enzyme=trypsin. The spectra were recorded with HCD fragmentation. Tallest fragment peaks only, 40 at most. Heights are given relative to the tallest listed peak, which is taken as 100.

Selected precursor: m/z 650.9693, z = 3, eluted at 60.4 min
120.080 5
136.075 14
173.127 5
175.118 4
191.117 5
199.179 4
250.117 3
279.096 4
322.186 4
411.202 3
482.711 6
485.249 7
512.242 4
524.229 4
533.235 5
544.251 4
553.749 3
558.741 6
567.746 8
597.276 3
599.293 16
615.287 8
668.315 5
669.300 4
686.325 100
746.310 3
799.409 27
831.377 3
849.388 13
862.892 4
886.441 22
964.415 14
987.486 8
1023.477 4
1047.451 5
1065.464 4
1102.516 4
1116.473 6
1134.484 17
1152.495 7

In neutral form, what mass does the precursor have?
With 1.00728 as the proton mass, (m/z − 1.00728) × 3 = 1949.886 Da.

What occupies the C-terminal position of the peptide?
Arginine, written R.

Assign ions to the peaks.
y1 +R 175.118 | y2 +F 322.186 | y3 +Y 485.249 | y4 +N 599.293 | y6 +IS 799.409 | y7 +S 886.441 | y8 +T 987.486 | y9 +D 1102.516 | b5 544.251 | b6 +A 615.287 | b7 +A 686.325 | b8 +Y 849.388 | b9 +D 964.415 | b9++ 482.711 | b10 +T 1065.464 | b10++ 533.235 | b11 +S 1152.495 | y5-NH3 669.300 | b6-H2O 597.276 | b7-H2O 668.315 | b8-H2O 831.377 | b10-H2O 1047.451 | b10-H2O++ 524.229 | b11-H2O 1134.484 | b11-H2O++ 567.746 | a2 191.117 | YD internal 279.096 | imm. F 120.080 | imm. Y 136.075

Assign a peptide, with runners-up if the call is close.
AFSHTAAYDTSISNYFR
P(correct): 99%

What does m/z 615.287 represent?
mz=615.287; ion=b6; description=the first 6 residues (AFSHTA), charge 1+

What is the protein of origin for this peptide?
RHTO0S01e09868g1_1 (RHTO0S_01e09868g, A0A061AMH6, Rhodotorula toruloides), residues 180 to 196 (other genes whose proteins hold it: 2).

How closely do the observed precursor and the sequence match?
Referenced to the computed m/z of 650.9709, the error is -2.4 ppm.